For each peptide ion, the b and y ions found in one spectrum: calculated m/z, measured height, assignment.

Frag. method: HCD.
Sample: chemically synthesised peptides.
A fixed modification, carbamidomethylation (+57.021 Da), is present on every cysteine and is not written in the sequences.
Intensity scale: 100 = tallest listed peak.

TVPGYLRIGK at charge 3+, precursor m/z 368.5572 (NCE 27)
[147.113, 2] = y1
[201.123, 18] = b2
[204.134, 2] = y2
[317.218, 2] = y3
[375.237, 3] = y6 2+
[403.748, 11] = y7 2+
[452.274, 100] = y8 2+
[473.319, 5] = y4
[586.404, 10] = y5
[749.467, 16] = y6
[806.488, 49] = y7

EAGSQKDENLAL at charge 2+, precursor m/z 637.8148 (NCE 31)
[132.102, 42] = y1
[201.087, 21] = b2
[203.139, 76] = y2
[258.108, 4] = b3
[316.223, 4] = y3
[473.199, 9] = b5
[480.207, 45] = b9 2+
[536.749, 32] = b10 2+
[601.294, 10] = b6
[716.321, 8] = b7
[802.430, 4] = y7
[845.364, 14] = b8
[959.406, 100] = b9
[1072.491, 21] = b10
[1074.543, 10] = y10
[1143.528, 9] = b11

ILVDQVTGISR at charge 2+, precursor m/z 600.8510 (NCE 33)
[175.119, 5] = y1
[227.175, 100] = b2
[262.151, 11] = y2
[326.244, 6] = b3
[375.235, 3] = y3
[380.719, 2] = y7 2+
[432.257, 18] = y4
[438.233, 1] = y8 2+
[441.271, 4] = b4
[487.767, 2] = y9 2+
[533.304, 52] = y5
[544.309, 2] = y10 2+
[569.329, 3] = b5
[632.373, 31] = y6
[668.398, 1] = b6
[760.431, 32] = y7
[875.458, 77] = y8
[974.527, 82] = y9
[1087.611, 10] = y10

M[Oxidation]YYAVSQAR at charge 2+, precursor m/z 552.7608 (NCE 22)
[175.119, 3] = y1
[246.156, 5] = y2
[311.106, 53] = b2
[374.215, 7] = y3
[397.711, 1] = y7 2+
[461.247, 52] = y4
[474.169, 49] = b3
[545.206, 23] = b4
[560.315, 43] = y5
[631.352, 80] = y6
[644.275, 20] = b5
[731.307, 2] = b6
[794.416, 100] = y7
[957.479, 10] = y8

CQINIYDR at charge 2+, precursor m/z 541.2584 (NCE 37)
[175.119, 100] = y1
[289.096, 63] = b2
[290.146, 12] = y2
[402.181, 8] = b3
[453.209, 37] = y3
[516.224, 5] = b4
[566.293, 30] = y4
[680.336, 83] = y5
[793.420, 90] = y6
[921.479, 8] = y7

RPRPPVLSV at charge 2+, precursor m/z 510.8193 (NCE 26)
[118.086, 14] = y1
[205.118, 65] = y2
[254.161, 26] = b2
[318.202, 9] = y3
[352.222, 26] = b6 2+
[408.764, 53] = b7 2+
[410.262, 42] = b3
[452.280, 49] = b8 2+
[611.376, 78] = y6
[767.477, 21] = y7
[864.530, 100] = y8